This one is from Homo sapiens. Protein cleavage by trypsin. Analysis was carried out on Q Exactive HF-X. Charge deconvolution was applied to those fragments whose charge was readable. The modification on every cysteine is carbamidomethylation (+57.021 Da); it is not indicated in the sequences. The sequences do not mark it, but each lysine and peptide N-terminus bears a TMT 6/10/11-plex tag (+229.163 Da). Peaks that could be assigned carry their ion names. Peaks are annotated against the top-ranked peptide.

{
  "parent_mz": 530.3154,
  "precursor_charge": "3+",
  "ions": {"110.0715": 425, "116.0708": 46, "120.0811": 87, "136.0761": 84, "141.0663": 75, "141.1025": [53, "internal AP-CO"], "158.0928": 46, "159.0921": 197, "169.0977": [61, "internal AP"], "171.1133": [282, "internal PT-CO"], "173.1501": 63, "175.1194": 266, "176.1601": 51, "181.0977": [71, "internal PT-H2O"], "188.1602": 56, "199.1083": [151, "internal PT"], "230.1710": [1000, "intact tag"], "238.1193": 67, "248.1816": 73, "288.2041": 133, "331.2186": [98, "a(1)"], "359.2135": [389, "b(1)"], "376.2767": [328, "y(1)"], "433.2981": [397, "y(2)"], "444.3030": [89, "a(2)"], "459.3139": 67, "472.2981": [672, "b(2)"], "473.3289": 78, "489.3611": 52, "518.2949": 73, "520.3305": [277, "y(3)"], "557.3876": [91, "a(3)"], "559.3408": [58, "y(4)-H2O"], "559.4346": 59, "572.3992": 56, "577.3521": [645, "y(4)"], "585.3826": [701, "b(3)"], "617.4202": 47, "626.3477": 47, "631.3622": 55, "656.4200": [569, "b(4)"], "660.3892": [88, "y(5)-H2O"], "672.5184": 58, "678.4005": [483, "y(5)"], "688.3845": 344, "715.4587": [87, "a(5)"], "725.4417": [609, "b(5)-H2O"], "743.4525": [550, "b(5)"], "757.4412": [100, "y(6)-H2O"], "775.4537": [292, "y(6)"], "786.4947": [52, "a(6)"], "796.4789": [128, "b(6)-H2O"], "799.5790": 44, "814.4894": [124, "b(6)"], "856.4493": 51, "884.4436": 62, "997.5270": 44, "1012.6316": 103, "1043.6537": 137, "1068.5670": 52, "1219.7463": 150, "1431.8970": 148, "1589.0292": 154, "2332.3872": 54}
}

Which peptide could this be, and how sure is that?
* ELLASAPTGSGK, very high

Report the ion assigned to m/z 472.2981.
You are looking at b(2) at m/z 472.2981, which corresponds to the first 2 residues (EL), charge 1+.

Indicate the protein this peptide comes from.
Probable ATP-dependent RNA helicase DDX52 (DDX52, Q9Y2R4), residues 204 to 215.